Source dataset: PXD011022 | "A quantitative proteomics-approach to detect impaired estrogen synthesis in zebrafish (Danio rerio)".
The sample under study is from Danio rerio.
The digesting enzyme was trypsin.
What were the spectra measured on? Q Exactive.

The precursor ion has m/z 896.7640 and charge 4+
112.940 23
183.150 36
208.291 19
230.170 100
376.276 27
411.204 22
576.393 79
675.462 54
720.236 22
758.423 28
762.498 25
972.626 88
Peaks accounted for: 376.276 -> y1+ +K[+229.1629], 576.393 -> y3+ +SL, 675.462 -> y4+ +V, 762.498 -> y5+ +S, 972.626 -> y7+ +PL, 758.423 -> b5+, 230.170 -> whole tag
Interpretation: [+229.1629]-AVEQTLSTNVEK[+229.1629]PALDDQTLPLSVSLK[+229.1629]
Probability: 60%